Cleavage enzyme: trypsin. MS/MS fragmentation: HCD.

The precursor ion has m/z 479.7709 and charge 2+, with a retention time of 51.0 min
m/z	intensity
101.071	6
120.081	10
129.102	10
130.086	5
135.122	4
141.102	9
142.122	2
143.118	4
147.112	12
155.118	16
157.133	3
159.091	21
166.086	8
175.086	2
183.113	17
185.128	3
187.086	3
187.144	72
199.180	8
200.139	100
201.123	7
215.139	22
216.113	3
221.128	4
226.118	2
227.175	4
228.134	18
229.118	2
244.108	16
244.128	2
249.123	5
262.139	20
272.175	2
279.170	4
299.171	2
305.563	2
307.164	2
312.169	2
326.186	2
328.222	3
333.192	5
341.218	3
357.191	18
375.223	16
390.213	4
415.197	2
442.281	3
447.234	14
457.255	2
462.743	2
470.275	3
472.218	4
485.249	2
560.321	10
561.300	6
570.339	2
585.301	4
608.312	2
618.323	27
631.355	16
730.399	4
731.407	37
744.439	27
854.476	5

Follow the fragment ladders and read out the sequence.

With a charge of 2+, the precursor at m/z 479.7709 amounts to 957.527 Da as a neutral molecule.

Starting from water plus a proton (19.018), the y series reads from the C-terminus:
y1 147.112: +128.094 = K
y2 262.139: +115.027 = D
y3 375.223: +113.084 = L/I
y4 561.300: +186.077 = W
y5 618.323: +57.023 = G
y6 731.407: +113.084 = L/I
Delta (MH+ - last y): 227.13 = tentatively A + R, or L/I + N, or Q + V, order unknown

b series, read from the N-terminus, beginning at a proton (1.007):
b2 228.134: +227.127 = tentatively A + R, or L/I + N, or Q + V, order unknown
b3 341.218: +113.084 = L/I

Putting the steps together: {227.127}LGWLDK. This is not a full sequence. L is written for L/I.

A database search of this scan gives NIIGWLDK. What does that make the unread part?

227.127: NI, 227.127 by calculation
The whole peptide comes to 957.528 Da, against 957.527 measured.

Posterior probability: 99%
Identified fragments:
mz,ion
129.10,y_1-18
130.09,y_1-17
147.11,y_1
159.09,imm(W)
199.18,int(II-28)
200.14,a_2
201.12,int(LD-28)
216.11,int(GW-28)
227.18,int(II)
228.13,b_2
229.12,int(LD)
244.11,int(GW)
244.13,y_2-18
262.14,y_2
341.22,b_3
357.19,int(IGW)
375.22,y_3
415.20,int(WLD)
470.28,int(IIGW)
472.22,int(GWLD)
561.30,y_4
618.32,y_5
731.41,y_6